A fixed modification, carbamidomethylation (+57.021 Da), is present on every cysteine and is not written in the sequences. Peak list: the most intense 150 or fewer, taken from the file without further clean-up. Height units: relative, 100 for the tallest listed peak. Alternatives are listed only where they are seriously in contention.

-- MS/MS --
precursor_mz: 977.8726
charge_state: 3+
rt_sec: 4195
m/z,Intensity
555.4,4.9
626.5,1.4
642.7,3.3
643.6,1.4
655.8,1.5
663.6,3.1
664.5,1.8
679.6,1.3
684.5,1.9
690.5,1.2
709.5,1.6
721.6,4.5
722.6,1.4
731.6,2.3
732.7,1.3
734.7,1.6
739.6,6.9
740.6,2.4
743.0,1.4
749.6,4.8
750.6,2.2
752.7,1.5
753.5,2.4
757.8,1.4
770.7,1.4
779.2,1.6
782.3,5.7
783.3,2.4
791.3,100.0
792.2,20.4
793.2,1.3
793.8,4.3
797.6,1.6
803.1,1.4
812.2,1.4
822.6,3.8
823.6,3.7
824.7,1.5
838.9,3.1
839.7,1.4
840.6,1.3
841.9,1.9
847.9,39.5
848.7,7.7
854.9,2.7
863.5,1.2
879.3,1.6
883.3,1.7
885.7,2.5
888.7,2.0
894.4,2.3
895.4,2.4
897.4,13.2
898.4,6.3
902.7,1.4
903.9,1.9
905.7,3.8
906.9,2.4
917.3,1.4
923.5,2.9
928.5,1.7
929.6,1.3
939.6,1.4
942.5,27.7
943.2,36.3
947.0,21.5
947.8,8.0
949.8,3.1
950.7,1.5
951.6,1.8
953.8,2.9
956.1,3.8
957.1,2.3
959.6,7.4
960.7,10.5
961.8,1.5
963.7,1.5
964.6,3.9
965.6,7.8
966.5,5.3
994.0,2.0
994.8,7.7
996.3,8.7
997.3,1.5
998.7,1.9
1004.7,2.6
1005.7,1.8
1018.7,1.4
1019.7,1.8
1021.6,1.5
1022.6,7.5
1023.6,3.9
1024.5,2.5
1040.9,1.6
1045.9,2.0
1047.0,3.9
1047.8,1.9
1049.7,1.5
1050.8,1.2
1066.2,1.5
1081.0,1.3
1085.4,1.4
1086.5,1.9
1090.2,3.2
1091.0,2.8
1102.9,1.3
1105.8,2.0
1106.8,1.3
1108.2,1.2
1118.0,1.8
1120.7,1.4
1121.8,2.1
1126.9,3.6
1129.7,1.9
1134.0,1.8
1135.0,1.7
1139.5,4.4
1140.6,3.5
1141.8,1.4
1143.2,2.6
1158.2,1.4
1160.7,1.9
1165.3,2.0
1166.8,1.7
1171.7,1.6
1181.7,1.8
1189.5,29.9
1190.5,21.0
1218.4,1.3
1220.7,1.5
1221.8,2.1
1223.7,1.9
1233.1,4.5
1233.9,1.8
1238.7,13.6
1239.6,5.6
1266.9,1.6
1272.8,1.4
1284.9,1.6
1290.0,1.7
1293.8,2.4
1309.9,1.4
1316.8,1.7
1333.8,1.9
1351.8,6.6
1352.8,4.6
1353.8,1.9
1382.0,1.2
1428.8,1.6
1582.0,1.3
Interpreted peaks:
791.3 → y15++
847.9 → y16++
897.4 → y17++
947.0 → y18++
996.3 → y19++
1090.2 → y21++
1189.5 → y23++
555.4 → b5
753.5 → b7
1238.7 → b12
1351.8 → b13
942.5 → b18++
1022.6 → b10-H2O
1239.6 → b12 isotope
1352.8 → b13 isotope
Match: [-17.0265]-QEINSPTSTVVVIPSIPHPSLNHGLLAK (confidence 99%)
Formula: C132H215N35O40; Intensity explained: 42%; Backbone bonds with an ion: 8 of 27; From protein: Neurobeachin (Nbea, Q9EPN1); Residues: 1592-1619; Precursor neutral mass: 2930.596 Da; Residues the ladder does not order: Q1-S5, P6-T7, S8-T9, P14-H18, P19-K28

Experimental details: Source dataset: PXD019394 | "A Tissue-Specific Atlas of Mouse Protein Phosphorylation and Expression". Species of origin: Mus musculus. Experimental condition: run type: fraction series; material: brain; extract: whole proteome, in-gel tryptic digest; fraction: 2. Digestion: trypsin. The peptide ions were fragmented by CID; the mass spectrometer was LTQ Orbitrap. The fragment scans are low resolution (about ±0.5 m/z).